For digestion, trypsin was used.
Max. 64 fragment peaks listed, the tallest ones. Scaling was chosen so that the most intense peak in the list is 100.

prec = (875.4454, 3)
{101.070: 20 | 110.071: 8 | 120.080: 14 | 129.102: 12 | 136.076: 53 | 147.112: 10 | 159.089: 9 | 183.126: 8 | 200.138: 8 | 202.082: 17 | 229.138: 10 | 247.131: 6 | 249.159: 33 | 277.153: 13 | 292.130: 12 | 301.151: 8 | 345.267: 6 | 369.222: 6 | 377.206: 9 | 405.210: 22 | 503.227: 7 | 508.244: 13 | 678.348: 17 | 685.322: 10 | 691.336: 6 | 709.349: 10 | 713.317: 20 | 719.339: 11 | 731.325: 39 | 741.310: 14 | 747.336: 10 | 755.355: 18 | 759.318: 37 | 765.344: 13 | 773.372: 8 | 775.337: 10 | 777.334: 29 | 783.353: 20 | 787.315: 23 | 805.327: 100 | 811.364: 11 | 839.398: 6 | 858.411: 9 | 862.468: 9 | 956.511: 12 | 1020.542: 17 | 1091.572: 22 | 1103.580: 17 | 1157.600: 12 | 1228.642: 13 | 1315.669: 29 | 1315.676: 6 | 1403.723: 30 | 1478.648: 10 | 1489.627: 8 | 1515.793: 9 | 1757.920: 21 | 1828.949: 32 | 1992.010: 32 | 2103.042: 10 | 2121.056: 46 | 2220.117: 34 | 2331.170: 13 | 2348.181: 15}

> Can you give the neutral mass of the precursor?
2623.314 Da. Working: subtract the proton mass 1.00728 from the m/z, then multiply by 3.

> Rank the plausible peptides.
{"LYQVEYALESISHAGTAIGIMTEK": 0.99}

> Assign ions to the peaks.
- 136.076: imm Y
- 2121.056: y20
- 2220.117: y21
- 249.159: a2
- 1828.949: y18
- 1992.010: y19
- 1315.669: y13
- 1091.572: y11
- 405.210: b3
- 1757.920: y17
- 101.070: imm Q
- 678.348: y6
- 1020.542: y10
- 2348.181: y22
- 508.244: y4
- 2331.170: b22-H2O
- 1228.642: y12
- 277.153: b2
- 129.102: y1-H2O
- 292.130: internal YQ
- 147.112: y1
- 2103.042: y20-H2O
- 862.468: y8
- 377.206: y3
- 1515.793: y15
- 301.151: internal AGTA
- 110.071: imm H

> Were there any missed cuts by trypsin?
None.

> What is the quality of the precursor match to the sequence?
Compared with the calculated m/z (875.4474), the error amounts to -2.3 ppm.

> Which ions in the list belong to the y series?
y1, y3, y4, y6, y8, y10, y11, y12, y13, y15, y17, y18, y19, y20, y21 and y22.

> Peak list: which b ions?
b2 and b3.